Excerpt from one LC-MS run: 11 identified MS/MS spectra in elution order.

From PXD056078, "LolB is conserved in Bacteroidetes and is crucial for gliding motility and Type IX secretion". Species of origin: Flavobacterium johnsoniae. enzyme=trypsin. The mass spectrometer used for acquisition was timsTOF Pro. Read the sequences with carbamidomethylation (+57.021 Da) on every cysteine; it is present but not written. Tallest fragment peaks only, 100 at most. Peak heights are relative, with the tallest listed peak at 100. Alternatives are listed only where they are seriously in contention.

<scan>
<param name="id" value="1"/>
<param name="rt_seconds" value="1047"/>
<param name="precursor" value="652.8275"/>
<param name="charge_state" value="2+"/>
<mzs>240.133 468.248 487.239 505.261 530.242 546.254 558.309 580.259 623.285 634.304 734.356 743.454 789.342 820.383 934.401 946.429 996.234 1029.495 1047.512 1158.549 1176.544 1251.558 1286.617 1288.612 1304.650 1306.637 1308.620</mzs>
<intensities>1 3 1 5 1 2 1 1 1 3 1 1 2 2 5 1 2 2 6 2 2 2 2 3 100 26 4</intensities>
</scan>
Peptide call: KELNWEQTEK (strong, 90%)
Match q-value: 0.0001; Neutral mass: 1303.640 Da
Labelled peaks: parent (1304.650), y8 (1047.512), y4 (505.261), y5 (634.304), b4-NH3 (468.248), b8 (1029.495), y6 (820.383), b9 (1158.549), y9 (1176.544), b2-H2O (240.133), y9-NH3^2 (580.259)

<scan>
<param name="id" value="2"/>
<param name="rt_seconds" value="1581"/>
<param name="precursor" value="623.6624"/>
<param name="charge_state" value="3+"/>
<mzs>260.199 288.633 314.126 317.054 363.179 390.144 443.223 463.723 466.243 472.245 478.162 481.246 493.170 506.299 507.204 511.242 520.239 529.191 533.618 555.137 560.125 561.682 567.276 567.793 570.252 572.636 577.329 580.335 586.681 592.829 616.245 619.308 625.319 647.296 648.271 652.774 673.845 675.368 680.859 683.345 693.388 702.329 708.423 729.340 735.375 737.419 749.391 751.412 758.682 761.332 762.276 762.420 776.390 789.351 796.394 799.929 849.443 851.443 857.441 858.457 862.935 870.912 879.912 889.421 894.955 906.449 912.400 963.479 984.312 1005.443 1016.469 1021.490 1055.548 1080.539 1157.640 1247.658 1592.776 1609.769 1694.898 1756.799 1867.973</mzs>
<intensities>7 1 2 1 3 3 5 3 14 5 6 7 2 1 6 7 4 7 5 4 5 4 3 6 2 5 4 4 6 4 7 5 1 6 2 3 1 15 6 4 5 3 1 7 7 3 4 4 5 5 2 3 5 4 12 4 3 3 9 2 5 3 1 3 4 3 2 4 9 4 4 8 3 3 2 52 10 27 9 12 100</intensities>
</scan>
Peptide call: GVNTHLILDGSSGKDDIK (very strong, 99%)
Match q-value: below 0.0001; Neutral mass: 1867.965 Da
Labelled peaks: y12 (1247.658), b16 (1609.769), y6 (675.368), internal NTHL (466.243), b16-H2O^2 (796.394), b16-NH3 (1592.776), y16-H2O (1694.898), y10 (1021.490), y2 (260.199), y10^2 (511.242), y11^2 (567.793), y13^2 (680.859), y4-H2O (472.245), y15^3 (533.618), y15^2 (799.929), y14^2 (749.391), y9-NH3 (889.421), y9 (906.449), y8 (849.443)

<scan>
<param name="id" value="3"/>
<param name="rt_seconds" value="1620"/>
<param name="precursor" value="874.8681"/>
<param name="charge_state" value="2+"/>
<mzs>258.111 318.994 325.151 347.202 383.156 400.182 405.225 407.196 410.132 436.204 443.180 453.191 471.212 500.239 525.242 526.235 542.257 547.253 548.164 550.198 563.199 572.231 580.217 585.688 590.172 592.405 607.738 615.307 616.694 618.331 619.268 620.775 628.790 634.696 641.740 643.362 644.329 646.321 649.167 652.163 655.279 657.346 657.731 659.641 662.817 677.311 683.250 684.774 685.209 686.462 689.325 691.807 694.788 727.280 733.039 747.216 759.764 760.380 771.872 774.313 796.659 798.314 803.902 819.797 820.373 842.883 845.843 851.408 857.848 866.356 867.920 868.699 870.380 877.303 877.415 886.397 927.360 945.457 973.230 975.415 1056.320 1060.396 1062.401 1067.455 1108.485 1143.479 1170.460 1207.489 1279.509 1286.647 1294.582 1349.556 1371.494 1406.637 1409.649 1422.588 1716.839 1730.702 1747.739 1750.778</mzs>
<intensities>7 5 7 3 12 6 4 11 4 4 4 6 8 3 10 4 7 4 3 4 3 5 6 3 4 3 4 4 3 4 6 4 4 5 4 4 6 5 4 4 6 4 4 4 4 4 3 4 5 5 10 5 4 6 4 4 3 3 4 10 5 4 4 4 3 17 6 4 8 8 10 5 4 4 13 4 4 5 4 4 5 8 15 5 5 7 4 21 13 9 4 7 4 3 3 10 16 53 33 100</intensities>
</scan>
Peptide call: QEAAAAFGNDGM(+15.99)YMEK (strong, 85%)
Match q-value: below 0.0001; Neutral mass: 1747.722 Da
Labelled peaks: y10 (1207.489), b4-NH3 (383.156), y3 (407.196), b7 (689.325), y6 (774.313), parent-NH3^2 (866.356), y9 (1060.396), b5 (471.212), b2 (258.111), y10-CH4SO (1143.479), b6 (542.257), y12 (1349.556), b4 (400.182), b10 (975.415)

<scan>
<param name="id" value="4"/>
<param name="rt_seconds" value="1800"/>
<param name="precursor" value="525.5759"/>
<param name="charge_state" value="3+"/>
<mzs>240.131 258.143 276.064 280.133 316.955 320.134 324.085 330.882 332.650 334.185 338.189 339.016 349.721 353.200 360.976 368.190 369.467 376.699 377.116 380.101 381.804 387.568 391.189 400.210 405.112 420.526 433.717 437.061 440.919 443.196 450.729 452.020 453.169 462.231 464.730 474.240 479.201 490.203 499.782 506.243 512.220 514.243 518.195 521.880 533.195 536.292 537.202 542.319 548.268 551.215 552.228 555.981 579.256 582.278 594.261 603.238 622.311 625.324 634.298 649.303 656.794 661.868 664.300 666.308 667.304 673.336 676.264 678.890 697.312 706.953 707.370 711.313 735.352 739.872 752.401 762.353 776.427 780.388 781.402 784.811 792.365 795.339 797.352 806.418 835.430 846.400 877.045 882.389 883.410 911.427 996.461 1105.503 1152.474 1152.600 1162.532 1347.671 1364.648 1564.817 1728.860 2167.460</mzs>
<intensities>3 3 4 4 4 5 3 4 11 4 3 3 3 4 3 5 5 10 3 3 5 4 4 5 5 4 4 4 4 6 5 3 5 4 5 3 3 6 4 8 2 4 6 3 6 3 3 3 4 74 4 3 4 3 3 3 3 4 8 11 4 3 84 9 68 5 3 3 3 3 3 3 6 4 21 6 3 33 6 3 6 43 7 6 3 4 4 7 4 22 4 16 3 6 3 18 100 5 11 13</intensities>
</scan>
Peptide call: TLHAEDLMICDEK (very strong, 99%)
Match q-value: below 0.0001; Neutral mass: 1573.706 Da
Labelled peaks: y5 (664.300), y4 (551.215), b6 (667.304), y6 (795.339), b7 (780.388), b8 (911.427), b6-H2O (649.303), y5^2 (332.650), y4-H2O (533.195), internal ICDE (518.195), internal HAED (453.169), y3 (391.189), b3-H2O (334.185), internal CD (276.064), y9 (1152.474), y2-H2O (258.143), y8^2 (512.220)

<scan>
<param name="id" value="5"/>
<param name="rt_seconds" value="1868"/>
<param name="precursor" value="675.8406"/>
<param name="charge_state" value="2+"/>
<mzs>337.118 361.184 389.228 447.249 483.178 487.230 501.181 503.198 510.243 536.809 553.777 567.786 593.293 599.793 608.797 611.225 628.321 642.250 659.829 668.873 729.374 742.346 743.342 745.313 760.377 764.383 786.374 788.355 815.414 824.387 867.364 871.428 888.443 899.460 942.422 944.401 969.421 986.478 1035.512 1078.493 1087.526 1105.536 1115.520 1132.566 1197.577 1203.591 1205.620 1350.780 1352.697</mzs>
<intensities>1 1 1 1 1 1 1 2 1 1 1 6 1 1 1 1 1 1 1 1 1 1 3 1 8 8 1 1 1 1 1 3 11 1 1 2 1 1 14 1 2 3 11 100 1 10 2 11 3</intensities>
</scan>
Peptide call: FAPFQNQEEIK (very strong, 99%)
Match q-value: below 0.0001; Neutral mass: 1349.667 Da
Labelled peaks: y9 (1132.566), y8 (1035.512), y7 (888.443), y10 (1203.591), y6 (760.377), y10-H2O^2 (593.293), internal PFQN (487.230)

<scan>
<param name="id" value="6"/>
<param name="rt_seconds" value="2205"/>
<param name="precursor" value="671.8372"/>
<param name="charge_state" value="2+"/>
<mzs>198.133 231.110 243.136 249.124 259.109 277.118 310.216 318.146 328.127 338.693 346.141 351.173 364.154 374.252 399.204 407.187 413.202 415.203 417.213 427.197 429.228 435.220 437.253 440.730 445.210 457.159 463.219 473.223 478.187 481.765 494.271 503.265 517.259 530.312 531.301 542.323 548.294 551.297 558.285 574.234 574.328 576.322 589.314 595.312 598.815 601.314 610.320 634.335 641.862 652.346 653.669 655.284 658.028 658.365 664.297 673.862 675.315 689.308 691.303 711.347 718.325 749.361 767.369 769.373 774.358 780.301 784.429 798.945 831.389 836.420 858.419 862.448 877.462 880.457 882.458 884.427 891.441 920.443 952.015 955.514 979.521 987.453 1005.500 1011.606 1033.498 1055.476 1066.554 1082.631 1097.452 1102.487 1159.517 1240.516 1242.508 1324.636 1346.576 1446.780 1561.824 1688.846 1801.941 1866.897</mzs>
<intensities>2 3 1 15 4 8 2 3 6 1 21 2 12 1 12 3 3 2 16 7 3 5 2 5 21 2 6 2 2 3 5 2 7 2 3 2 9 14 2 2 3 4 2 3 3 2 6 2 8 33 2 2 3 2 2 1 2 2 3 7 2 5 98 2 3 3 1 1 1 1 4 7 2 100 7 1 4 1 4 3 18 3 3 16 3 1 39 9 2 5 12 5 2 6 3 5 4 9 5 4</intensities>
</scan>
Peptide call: EFSVIDTGGYVR (very strong, 99%)
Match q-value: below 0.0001; Neutral mass: 1341.660 Da
Labelled peaks: y8 (880.457), y7 (767.369), y10 (1066.554), y6 (652.346), b3-H2O (346.141), b4-H2O (445.210), y9 (979.521), a2 (249.124), y5 (551.297), b3 (364.154), b2 (277.118), y8-H2O (862.448), b4 (463.219), y8^2 (440.730), y4 (494.271), y7-H2O (749.361), b2-H2O (259.109), b7-H2O (774.358), b5-H2O (558.285), y3 (437.253), y6-H2O (634.335), b8-H2O (831.389)

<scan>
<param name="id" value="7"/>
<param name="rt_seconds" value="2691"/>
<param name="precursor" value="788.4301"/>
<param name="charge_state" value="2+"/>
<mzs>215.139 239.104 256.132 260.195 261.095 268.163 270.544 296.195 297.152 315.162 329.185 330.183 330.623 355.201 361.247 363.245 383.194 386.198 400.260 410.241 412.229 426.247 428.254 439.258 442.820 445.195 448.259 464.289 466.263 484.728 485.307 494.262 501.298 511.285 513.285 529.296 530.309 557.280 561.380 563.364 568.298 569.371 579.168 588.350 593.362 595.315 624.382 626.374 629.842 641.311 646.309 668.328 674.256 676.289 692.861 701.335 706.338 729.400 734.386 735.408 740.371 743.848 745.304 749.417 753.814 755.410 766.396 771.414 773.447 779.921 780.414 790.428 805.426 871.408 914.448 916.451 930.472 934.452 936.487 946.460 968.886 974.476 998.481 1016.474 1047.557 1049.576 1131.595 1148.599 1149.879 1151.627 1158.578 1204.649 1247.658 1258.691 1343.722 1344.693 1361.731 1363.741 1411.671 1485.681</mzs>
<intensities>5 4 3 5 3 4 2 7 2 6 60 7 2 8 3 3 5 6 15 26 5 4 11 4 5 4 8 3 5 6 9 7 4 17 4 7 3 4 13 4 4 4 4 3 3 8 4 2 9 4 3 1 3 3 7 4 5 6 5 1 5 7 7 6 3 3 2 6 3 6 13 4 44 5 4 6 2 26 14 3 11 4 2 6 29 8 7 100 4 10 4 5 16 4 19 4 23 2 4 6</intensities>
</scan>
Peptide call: TINVTLEEDLSTLK (very strong, 99%)
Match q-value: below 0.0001; Neutral mass: 1574.846 Da
Labelled peaks: y10 (1148.599), b3 (329.185), y7 (805.426), y9 (1047.557), b4-H2O (410.241), y12 (1361.731), y12-H2O (1343.722), b5-H2O (511.285), y11 (1247.658), b4 (428.254), y10-NH3 (1131.595), b5 (529.296), b7 (771.414), y8-H2O (916.451), parent-NH3^2 (779.921), y13-NH3^2 (729.400), b2 (215.139), y2 (260.195), internal EDLS (445.195), y12-NH3 (1344.693), b6-H2O (624.382), y3 (361.247), b9-NH3 (998.481)

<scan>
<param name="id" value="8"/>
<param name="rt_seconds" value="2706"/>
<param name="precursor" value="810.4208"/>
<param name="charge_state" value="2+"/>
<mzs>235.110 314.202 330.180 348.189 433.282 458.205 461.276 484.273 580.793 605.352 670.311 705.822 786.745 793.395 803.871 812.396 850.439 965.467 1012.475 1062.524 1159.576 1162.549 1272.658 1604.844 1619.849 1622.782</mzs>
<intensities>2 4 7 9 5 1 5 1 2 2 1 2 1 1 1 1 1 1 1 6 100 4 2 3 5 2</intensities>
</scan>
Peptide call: FSLLPPDNATGNFVK (strong, 90%)
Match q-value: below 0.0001; Neutral mass: 1618.827 Da
Labelled peaks: y11 (1159.576), b3 (348.189), b3-H2O (330.180), y10 (1062.524), b4 (461.276), a4 (433.282), parent (1619.849), y12 (1272.658), b2 (235.110), y9 (965.467), y8 (850.439)

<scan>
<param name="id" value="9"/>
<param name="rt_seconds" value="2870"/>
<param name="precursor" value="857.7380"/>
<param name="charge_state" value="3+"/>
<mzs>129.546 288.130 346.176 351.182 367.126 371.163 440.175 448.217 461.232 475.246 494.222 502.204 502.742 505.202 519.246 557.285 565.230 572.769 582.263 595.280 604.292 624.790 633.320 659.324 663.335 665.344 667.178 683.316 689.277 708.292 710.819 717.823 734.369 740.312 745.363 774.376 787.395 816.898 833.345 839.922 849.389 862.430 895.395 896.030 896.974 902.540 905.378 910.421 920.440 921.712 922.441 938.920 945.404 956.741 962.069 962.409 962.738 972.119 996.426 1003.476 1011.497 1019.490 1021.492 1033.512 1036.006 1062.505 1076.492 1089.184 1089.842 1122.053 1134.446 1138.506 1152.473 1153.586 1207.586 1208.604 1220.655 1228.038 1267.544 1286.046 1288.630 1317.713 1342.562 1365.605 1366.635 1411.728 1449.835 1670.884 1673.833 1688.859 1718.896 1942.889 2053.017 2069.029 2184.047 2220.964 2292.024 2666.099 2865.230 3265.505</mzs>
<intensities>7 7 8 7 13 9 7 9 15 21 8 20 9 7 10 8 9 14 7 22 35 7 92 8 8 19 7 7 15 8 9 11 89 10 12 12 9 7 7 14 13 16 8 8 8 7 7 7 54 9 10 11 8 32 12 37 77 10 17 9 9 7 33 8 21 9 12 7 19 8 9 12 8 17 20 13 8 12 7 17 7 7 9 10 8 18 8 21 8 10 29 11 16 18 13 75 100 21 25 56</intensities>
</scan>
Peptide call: GETTNPGTGYSSIVWTWTGTAADAK (strong, 90%)
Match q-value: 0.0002; Neutral mass: 2570.192 Da
Labelled peaks: y7 (633.320), y8 (734.369), y9 (920.440), y11^2 (604.292), y10 (1021.492), y11-H2O^2 (595.280), y5 (475.246), y11 (1207.586), y20 (2069.029), y14-NH3^2 (745.363), b8-H2O (740.312), b4-H2O (371.163), y10-H2O (1003.476), y10-NH3^2 (502.742), b12 (1152.473), b6-H2O (582.263), y12-H2O (1288.630)

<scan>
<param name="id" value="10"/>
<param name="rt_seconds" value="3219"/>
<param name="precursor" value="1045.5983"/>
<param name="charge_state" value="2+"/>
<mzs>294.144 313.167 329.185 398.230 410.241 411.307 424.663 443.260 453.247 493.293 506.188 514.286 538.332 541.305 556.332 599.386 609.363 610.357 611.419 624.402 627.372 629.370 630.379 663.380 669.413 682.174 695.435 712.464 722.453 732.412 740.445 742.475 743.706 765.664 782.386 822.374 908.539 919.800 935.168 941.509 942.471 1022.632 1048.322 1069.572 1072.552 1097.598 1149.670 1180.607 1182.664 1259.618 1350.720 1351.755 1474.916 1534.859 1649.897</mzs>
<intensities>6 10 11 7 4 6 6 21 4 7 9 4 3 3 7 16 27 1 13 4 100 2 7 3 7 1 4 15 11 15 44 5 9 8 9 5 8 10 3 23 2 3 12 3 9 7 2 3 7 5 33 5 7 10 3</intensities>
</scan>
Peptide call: ESLLLAIPAIQPVQNENLK (strong, 90%)
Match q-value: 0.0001; Neutral mass: 2089.182 Da
Labelled peaks: b6 (627.372), b7 (740.445), y12 (1350.720), b6-H2O (609.363), y8 (941.509), y13^2 (732.412), b7-H2O (722.453), y14 (1534.859), b9 (908.539), b5 (556.332), y10 (1182.664), internal QPVQ (453.247), internal PAIQ (410.241), b5-H2O (538.332), y9 (1069.572), b11 (1149.670)

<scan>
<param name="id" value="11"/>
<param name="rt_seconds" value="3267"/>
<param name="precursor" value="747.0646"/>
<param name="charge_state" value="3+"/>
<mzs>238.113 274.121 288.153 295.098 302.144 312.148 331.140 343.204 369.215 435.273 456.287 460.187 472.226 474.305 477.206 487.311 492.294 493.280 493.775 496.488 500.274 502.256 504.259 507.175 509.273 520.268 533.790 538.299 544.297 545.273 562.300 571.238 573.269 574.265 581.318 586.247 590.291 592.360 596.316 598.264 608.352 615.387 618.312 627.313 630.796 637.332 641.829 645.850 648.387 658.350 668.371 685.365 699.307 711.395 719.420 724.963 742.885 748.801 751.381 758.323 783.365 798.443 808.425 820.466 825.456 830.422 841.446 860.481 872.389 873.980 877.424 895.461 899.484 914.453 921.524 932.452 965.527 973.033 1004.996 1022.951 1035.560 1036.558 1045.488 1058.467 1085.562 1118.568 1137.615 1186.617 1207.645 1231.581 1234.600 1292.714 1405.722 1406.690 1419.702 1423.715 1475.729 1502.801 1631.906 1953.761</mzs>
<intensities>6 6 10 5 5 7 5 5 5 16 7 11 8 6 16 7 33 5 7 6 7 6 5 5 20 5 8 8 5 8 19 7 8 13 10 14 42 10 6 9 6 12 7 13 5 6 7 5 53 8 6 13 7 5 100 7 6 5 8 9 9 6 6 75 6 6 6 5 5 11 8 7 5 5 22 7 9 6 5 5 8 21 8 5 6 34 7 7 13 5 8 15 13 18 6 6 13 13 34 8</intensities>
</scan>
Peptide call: SNGAFILIDTATNTTAGVGFIR (very strong, 99%)
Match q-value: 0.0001; Neutral mass: 2238.172 Da
Labelled peaks: y7 (719.420), y8 (820.466), y6 (648.387), b6 (590.291), y16-H2O (1631.906), y4 (492.294), y9 (921.524), y10-H2O^2 (509.273), a6 (562.300), y14-NH3 (1406.690), b5 (477.206), y3 (435.273), y14-H2O (1405.722), b7-H2O (685.365), y12 (1207.645), b5-NH3 (460.187), y10 (1035.560), b6-NH3 (573.269), b12-H2O (1186.617), y16^2 (825.456), b8-H2O (798.443), b11-H2O (1085.562), b14 (1419.702), y14 (1423.715), b9-NH3 (914.453), y13-H2O^2 (645.850)